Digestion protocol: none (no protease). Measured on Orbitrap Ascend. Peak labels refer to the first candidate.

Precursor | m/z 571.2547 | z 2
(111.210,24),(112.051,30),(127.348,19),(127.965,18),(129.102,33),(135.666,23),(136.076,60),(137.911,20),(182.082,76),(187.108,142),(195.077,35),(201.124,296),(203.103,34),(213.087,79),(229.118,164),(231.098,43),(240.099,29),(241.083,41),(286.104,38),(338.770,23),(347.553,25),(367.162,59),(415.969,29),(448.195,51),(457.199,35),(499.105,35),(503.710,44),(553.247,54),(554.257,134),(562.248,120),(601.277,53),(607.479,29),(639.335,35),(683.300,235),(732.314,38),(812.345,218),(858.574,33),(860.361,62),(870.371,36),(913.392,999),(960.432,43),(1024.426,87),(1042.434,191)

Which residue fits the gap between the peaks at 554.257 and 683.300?
The peaks are 129.043 apart, matching glutamate (E) with residue mass 129.043.

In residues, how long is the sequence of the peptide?
Length: 9 residues.

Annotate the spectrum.
182.082 -> y1; 554.257 -> y4; 683.300 -> y5; 812.345 -> y6; 913.392 -> y7; 457.199 -> y7++; 1042.434 -> y8; 229.118 -> b2; 960.432 -> b8; 448.195 -> y7-H2O++; 1024.426 -> y8-H2O; 201.124 -> a2; 562.248 -> parent-H2O++; 203.103 -> internal-ET-CO; 213.087 -> internal-ET-H2O; 231.098 -> internal-ET; 136.076 -> imm. Y

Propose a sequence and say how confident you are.
VETEESREY
Confidence in the match: 0.99
Other possibilities: none

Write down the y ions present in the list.
y1, y4, y5, y6, y7 and y8.

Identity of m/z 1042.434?
m/z 1042.434, ion y8, the last 8 residues (ETEESREY), charge 1+.

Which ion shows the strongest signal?
Peak m/z 913.392 -> y7: the last 7 residues (TEESREY), charge 1+.

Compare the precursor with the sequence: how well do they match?
Expected m/z 571.2540; deviation +1.2 ppm.